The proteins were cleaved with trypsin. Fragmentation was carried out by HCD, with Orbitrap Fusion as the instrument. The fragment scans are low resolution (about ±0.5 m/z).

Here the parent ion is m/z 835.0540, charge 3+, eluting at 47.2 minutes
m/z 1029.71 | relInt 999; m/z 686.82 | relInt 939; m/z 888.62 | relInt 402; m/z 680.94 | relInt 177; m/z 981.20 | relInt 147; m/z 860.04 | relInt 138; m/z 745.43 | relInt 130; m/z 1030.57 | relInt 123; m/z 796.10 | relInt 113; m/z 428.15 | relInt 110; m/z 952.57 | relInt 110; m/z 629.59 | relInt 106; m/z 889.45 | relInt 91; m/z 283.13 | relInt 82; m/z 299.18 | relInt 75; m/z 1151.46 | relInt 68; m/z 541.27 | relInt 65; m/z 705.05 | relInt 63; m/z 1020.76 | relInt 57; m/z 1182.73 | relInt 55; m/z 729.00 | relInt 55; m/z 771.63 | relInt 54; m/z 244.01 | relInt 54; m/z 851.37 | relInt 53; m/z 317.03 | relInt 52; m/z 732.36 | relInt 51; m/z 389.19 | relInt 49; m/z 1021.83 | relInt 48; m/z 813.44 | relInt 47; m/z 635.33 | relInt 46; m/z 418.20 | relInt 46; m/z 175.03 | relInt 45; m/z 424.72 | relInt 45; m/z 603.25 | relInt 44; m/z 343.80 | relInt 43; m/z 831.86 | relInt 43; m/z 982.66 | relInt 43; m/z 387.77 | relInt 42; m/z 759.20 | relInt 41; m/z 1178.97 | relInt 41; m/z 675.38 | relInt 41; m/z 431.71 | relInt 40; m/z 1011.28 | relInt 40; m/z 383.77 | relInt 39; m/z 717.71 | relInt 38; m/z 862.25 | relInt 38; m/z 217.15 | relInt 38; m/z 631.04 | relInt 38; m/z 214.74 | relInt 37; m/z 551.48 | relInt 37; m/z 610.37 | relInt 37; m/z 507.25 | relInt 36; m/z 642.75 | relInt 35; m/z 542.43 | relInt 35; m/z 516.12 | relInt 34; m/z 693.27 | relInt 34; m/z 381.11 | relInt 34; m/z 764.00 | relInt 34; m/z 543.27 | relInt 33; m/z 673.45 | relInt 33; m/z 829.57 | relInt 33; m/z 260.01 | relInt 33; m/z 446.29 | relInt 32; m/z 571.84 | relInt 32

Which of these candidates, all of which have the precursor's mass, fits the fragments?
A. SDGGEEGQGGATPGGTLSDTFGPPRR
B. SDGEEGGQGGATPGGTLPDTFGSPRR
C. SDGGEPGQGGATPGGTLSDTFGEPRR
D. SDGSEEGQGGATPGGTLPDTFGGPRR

C
The b and y ion matches total 10 for A, 9 for B, 19 for C and 6 for D.

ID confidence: confident
Fragment annotation:
y14++	745.43
y15++	796.10
y17++	860.04
y18++	888.62
y19++	952.57
y20++	981.20
y21++	1029.71
y21+++	686.82
b3	260.01
b4	317.03
b5	446.29
b18++	764.00
y21-H2O+++	680.94
y3 or b5-H2O	428.15